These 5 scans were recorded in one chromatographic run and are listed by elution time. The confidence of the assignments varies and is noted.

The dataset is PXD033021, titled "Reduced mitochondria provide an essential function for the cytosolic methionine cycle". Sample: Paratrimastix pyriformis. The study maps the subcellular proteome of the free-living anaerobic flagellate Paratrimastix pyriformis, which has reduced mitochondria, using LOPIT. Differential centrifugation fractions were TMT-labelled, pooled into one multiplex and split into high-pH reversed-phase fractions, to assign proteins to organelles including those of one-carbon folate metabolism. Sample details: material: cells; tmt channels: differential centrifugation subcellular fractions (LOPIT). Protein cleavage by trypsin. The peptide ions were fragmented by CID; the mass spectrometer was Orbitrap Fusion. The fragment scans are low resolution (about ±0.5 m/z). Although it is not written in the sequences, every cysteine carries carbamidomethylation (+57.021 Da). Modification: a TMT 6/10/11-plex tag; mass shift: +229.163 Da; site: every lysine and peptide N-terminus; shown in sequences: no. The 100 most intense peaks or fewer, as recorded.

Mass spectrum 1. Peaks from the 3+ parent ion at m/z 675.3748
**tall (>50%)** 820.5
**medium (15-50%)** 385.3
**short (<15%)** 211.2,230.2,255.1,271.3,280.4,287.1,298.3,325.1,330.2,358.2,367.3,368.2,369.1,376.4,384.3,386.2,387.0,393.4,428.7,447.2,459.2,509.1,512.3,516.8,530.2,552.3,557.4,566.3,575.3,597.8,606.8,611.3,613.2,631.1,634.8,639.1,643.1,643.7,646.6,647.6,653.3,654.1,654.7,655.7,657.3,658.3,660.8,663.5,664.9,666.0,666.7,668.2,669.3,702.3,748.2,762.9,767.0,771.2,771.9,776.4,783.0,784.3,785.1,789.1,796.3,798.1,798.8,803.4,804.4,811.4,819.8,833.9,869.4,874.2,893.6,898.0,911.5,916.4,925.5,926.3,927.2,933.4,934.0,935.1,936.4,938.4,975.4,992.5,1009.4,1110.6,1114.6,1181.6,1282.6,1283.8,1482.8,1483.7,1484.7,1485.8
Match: GATATATATRPGAPADPIR (0.60) or anything else (0.40)
Annotation:
mz,ion
385.3,y(3)
386.2,y(3) isotope
566.3,b(10)++
820.5,b(16)++
893.6,y(9)
925.5,b(18)++

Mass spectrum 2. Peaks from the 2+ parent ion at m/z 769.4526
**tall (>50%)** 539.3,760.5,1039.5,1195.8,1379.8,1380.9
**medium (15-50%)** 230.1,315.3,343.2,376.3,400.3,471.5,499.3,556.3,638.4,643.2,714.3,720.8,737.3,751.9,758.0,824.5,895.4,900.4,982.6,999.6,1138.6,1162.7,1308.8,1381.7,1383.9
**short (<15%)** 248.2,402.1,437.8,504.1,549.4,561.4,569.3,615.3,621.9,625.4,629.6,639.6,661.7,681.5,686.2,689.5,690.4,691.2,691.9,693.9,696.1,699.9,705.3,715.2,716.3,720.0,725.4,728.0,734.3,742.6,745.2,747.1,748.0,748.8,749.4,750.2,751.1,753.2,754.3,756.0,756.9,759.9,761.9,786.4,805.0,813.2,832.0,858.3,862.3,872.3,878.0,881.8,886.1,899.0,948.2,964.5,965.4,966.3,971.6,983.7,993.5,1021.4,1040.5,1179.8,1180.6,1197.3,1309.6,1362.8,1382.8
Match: IGVGSAGEVYK (0.99)
Annotation:
mz,ion
315.3,a(1)
343.2,b(1)
376.3,y(1)
400.3,b(2)
499.3,b(3)
539.3,y(2)
556.3,b(4)
615.3,a(5)
625.4,b(5)-H2O
638.4,y(3)
639.6,y(3) isotope
643.2,b(5)
714.3,b(6)
715.2,b(6) isotope
749.4,y(4)-H2O
760.5,parent-H2O++
824.5,y(5)
895.4,y(6)
900.4,b(8)
964.5,y(7)-H2O
971.6,a(9)
982.6,y(7)
983.7,y(7) isotope
999.6,b(9)
1039.5,y(8)
1040.5,y(8) isotope
1138.6,y(9)
1162.7,b(10)
1195.8,y(10)

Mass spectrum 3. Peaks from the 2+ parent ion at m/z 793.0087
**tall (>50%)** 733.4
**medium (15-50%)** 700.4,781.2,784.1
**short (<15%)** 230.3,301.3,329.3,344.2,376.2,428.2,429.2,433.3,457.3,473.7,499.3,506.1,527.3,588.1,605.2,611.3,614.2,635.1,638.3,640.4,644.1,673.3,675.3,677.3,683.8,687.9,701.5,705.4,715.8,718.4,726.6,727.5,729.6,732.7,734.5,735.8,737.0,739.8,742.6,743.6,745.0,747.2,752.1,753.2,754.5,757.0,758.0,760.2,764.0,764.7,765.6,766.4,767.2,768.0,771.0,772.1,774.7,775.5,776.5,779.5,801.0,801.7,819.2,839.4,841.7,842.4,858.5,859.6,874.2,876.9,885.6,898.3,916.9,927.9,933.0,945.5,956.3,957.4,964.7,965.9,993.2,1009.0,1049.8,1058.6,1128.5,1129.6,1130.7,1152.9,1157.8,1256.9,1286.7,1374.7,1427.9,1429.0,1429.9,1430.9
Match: VVVLSGTPGIGK (0.99)
Annotation:
mz,ion
329.3,b(1)
376.2,y(1)
428.2,b(2)
433.3,y(2)
499.3,a(3)
527.3,b(3)
640.4,b(4)
700.4,y(5)
701.5,y(5) isotope
727.5,b(5)
784.1,parent-H2O++
858.5,y(7)
859.6,y(7) isotope
885.6,b(7)
945.5,y(8)
1058.6,y(9)

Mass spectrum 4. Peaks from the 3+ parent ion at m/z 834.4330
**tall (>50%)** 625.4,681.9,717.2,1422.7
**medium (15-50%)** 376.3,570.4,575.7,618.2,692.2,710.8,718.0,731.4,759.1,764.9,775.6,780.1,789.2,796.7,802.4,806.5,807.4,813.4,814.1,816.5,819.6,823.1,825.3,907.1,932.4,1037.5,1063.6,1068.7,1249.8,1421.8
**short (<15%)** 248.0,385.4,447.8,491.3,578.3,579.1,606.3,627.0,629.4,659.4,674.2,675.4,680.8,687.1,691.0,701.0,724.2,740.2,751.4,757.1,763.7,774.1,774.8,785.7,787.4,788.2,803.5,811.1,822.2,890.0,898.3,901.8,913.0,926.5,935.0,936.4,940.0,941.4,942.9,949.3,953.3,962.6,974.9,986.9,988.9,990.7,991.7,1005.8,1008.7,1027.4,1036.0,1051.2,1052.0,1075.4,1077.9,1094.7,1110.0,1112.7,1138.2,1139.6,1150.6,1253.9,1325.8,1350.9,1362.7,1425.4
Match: LESTDFDLVLADFNNSDK (0.99)
Annotation:
mz,ion
376.3,y(1)
491.3,y(2)
578.3,y(3)
625.4,b(9)++
627.0,y(9)++
675.4,y(4)-NH3
681.9,b(10)++
692.2,y(4)
717.2,b(11)++
774.8,b(12)++
806.5,y(5)
962.6,b(15)++
1037.5,b(7)
1063.6,b(17)++
1068.7,y(7)
1139.6,y(8)
1150.6,b(8)
1249.8,b(9)
1362.7,b(10)

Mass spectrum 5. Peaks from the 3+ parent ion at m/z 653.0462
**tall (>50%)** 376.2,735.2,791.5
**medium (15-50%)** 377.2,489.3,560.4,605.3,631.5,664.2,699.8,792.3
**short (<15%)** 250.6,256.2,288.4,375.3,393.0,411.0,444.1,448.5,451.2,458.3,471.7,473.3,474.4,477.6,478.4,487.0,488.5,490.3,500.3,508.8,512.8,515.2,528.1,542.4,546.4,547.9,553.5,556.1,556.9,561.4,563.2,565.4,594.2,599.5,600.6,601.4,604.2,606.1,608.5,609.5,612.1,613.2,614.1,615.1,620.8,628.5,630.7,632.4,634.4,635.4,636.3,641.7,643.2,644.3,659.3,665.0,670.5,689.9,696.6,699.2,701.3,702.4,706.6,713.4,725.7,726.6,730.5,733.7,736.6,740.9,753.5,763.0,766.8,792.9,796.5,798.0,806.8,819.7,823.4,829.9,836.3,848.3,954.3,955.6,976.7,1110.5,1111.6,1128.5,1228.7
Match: FVEYWSSVVAALK (0.99)
Annotation:
mz,ion
376.2,y(1)
458.3,b(2)-H2O
489.3,y(2)
490.3,y(2) isotope
560.4,y(3)
561.4,y(3) isotope
605.3,b(3)
631.5,y(4)
632.4,y(4) isotope
664.2,b(9)++
699.8,b(10)++
730.5,y(5)
735.2,b(11)++